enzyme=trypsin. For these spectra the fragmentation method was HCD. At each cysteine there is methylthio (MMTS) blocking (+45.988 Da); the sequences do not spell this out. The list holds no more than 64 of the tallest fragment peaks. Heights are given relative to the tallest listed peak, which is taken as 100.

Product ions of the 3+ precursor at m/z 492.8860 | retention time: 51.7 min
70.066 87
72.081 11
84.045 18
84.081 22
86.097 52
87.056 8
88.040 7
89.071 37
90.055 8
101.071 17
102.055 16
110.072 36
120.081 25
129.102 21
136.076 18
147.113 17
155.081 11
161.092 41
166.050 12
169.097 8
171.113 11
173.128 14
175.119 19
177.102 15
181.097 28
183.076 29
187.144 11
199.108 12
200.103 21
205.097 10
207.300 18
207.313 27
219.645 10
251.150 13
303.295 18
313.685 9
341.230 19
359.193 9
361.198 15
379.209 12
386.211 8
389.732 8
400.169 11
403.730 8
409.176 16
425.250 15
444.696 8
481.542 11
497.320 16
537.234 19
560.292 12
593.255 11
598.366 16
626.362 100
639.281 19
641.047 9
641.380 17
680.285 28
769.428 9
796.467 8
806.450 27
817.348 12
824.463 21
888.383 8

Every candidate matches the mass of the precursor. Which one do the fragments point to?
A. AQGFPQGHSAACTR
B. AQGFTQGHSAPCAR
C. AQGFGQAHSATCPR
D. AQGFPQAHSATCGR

The answer is C.

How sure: high, 99%
Ions assigned: imm P at 70.07; imm Q-NH3 at 84.05; imm Q at 101.07; imm H at 110.07; imm F at 120.08; y1 at 175.12; b2-NH3 at 183.08; b2 at 200.10; y7-H2O^2 at 400.17; y7^2 at 409.18; y8^2 at 444.70; y10^2 at 537.23; y5 at 593.26; y12^2 at 639.28; y6 at 680.29; y7 at 817.35; y8 at 888.38